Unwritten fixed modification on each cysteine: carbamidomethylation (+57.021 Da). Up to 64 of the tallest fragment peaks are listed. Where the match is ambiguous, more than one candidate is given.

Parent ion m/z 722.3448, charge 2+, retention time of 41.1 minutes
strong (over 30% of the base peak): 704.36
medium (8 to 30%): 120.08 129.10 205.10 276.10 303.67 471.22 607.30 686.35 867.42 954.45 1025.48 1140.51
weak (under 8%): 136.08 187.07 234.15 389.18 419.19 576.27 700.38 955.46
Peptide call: FGVDASYPPFESK 0.99
Molecular formula: C68H94N14O21; Theoretical neutral mass: 1442.6718 Da; Error: +2.3 ppm; Intensity explained: 86%; Bond coverage: 8 of 12; Precursor neutral mass: 1442.675 Da; Stretches of unproven order: F1-G2, P9-E11, S12-K13
Ion assignments: y2 at 234.15, y5 at 607.30, y6 at 704.36, y7 at 867.42, y8 at 954.45, y9 at 1025.48, y10 at 1140.51, b2 at 205.10, b4 at 419.19, y1-H2O at 129.10, y6-H2O at 686.35, internal-DA at 187.07, internal-PPFE at 471.22, imm(F) at 120.08, imm(Y) at 136.08

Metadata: The biological source of the sample is Burkholderia sp. H5.7(2011). Conditions of this sample: strain: SRS-46; genome: SAMN08567954; material: cells; treatment: untreated (no uranium); dose: 0 µM uranium; time: 1 day; medium: 4 M medium with 0.04% yeast extract. Proteins were digested with trypsin. Data acquired on Q Exactive.